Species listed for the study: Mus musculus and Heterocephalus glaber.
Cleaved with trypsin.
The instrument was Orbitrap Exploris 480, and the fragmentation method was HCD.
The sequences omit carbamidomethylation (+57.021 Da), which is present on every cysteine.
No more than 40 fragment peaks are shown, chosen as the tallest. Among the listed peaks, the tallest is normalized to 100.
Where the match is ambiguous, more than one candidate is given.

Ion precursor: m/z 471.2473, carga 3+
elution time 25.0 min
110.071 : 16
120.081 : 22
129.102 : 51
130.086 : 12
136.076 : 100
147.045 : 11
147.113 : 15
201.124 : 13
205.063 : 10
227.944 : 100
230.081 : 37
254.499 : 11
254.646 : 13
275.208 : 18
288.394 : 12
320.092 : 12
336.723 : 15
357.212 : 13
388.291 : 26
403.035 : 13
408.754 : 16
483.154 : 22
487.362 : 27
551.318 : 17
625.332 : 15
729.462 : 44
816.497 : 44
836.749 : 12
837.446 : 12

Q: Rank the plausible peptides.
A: YM[+15.9949]GDLSGGQVLKK, 99%

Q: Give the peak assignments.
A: y1-H2O (129.102) | y1-NH3 (130.086) | immonium Y (136.076) | y1 (147.113) | int. LS (201.124) | int. M[+15.9949]G (205.063) | y2 (275.208) | int. M[+15.9949]GD (320.092) | y6++ (336.723) | y3 (388.291) | y8++ (408.754) | b4 (483.154) | y4 (487.362) | y11++ (551.318) | y7 (729.462) | y8 (816.497)

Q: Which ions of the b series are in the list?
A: b4.

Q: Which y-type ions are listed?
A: y1, y2, y3, y4, y6, y7, y8 and y11.